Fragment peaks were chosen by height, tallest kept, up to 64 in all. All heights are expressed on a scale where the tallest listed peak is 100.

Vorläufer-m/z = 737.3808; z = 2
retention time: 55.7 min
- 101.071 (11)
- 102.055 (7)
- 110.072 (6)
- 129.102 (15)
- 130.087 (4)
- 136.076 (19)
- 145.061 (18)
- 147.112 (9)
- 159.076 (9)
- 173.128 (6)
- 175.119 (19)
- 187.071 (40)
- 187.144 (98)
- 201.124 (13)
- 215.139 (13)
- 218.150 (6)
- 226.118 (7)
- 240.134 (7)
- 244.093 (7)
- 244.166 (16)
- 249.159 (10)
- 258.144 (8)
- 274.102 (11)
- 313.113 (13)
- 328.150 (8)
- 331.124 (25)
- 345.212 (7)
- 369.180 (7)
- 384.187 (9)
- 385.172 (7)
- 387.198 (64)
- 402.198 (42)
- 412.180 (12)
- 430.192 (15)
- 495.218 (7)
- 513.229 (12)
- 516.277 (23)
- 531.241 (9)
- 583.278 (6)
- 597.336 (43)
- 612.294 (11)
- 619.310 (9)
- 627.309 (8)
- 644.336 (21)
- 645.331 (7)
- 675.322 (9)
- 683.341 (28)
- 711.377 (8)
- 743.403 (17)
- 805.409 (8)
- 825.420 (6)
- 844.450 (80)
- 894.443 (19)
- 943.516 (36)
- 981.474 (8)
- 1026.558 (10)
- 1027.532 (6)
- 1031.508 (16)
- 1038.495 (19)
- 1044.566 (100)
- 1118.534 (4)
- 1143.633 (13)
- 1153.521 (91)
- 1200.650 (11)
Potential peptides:
1. SGEGVTVTVQGNTPK 0.99
Modifications: none
Calculated monoisotopic mass: 1472.7471 Da
Mass error: -0.0 ppm
Intensity explained: 54%
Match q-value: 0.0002
Order not fixed by the main ion series: S1-G2, G11-N12
Annotation:
- 101.071 (11) <immonium Q>
- 102.055 (7) <immonium E>
- 110.072 (6) <unassigned>
- 129.102 (15) <y1-H2O>
- 130.087 (4) <y1-NH3>
- 136.076 (19) <unassigned>
- 145.061 (18) <b2>
- 147.112 (9) <y1>
- 159.076 (9) <int GE-CO>
- 173.128 (6) <int VT-CO>
- 175.119 (19) <unassigned>
- 187.071 (40) <int GE>
- 187.144 (98) <unassigned>
- 201.124 (13) <int VT>
- 215.139 (13) <unassigned>
- 218.150 (6) <unassigned>
- 226.118 (7) <unassigned>
- 240.134 (7) <int GVT-H2O>
- 244.093 (7) <int GEG>
- 244.166 (16) <y2>
- 249.159 (10) <unassigned>
- 258.144 (8) <int GVT>
- 274.102 (11) <b3>
- 313.113 (13) <b4-H2O>
- 328.150 (8) <unassigned>
- 331.124 (25) <b4>
- 345.212 (7) <y3>
- 369.180 (7) <unassigned>
- 384.187 (9) <unassigned>
- 385.172 (7) <unassigned>
- 387.198 (64) <unassigned>
- 402.198 (42) <a5>
- 412.180 (12) <b5-H2O>
- 430.192 (15) <b5>
- 495.218 (7) <unassigned>
- 513.229 (12) <b6-H2O>
- 516.277 (23) <y5>
- 531.241 (9) <b6>
- 583.278 (6) <unassigned>
- 597.336 (43) <unassigned>
- 612.294 (11) <b7-H2O>
- 619.310 (9) <unassigned>
- 627.309 (8) <y6-NH3>
- 644.336 (21) <y6>
- 645.331 (7) <unassigned>
- 675.322 (9) <unassigned>
- 683.341 (28) <unassigned>
- 711.377 (8) <unassigned>
- 743.403 (17) <y7>
- 805.409 (8) <unassigned>
- 825.420 (6) <unassigned>
- 844.450 (80) <y8>
- 894.443 (19) <unassigned>
- 943.516 (36) <y9>
- 981.474 (8) <unassigned>
- 1026.558 (10) <y10-H2O>
- 1027.532 (6) <y10-NH3>
- 1031.508 (16) <unassigned>
- 1038.495 (19) <unassigned>
- 1044.566 (100) <y10>
- 1118.534 (4) <unassigned>
- 1143.633 (13) <y11>
- 1153.521 (91) <unassigned>
- 1200.650 (11) <y12>

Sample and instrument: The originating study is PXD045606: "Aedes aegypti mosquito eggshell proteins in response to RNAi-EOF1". The sample material stems from Aedes aegypti aegypti. Recorded for this sample: material: eggshell from mature ovarian follicles; extract: 6 M guanidine hydrochloride extraction, gel band; time: 4 days after blood meal. The sample was digested using trypsin. Tandem mass spectra were obtained on Q Exactive Plus.